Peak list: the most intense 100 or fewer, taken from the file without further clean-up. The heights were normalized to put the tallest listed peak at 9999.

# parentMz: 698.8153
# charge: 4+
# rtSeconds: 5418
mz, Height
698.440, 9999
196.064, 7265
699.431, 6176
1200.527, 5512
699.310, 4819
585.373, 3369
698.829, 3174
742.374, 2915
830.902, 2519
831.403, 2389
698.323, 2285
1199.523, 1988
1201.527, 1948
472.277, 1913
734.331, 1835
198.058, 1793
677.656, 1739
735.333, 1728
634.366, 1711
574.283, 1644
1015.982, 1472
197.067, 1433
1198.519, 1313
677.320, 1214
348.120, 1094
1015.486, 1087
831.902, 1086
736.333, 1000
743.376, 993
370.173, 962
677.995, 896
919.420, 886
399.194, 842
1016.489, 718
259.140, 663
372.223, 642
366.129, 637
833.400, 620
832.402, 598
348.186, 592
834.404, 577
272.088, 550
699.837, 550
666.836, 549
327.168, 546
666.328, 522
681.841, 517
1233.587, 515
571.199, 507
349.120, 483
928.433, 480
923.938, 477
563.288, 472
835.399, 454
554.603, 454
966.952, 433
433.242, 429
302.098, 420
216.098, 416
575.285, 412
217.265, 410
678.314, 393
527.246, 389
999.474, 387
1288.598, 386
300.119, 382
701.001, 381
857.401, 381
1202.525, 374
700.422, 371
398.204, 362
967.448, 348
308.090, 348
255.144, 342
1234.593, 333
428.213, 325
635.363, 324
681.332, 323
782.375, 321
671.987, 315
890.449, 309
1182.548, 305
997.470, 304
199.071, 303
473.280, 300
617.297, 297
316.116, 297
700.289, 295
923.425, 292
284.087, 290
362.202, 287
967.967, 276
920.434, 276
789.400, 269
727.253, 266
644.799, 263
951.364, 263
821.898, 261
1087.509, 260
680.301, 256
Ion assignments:
ion	m/z
y4	348.186
y6 +PE	574.283
y8 +PA	742.374
y9 +D	857.401
y10 +A	928.433
y11 +A	999.474
y13 +PH	1233.587
y13^2	617.297
y14^2 +K	681.332
y16^2 +SD	782.375
y17^2 +P	830.902
y19^2 +GQ	923.425
y20^2 +S	966.952
y21^2 +P	1015.486
y21^3	677.320
y22^3 +A	701.001
y17-H2O^2	821.898
b3-H2O	272.088
internal DGE-H2O	284.087
internal PSD	300.119
internal DGE	302.098
internal GEE	316.116
internal PSGQ	370.173
internal PSDK	428.213
y6+i	575.285
y21^3+i	677.656
y21^3+2i	677.995
y8+i	743.376
y17^2+i	831.403
y17^2+2i	831.902
y17^2+3i	832.402
y20^2+i	967.448
y21^2+i	1015.982
y21^2+2i	1016.489
y13+i	1234.593
Best hit: SSDGEESAPSGQPSDKPHAADPAPESGGK
ID confidence: confident
PTMs: none | Precursor mass error: +5.4 ppm | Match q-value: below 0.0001 | Organism: Danio rerio | Neutral mass: 2791.232 Da

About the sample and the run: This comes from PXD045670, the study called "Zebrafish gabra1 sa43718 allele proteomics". Sample origin: Danio rerio. Sample details: material: whole brain homogenate. Digestion protease: trypsin. Instrument used: Q Exactive.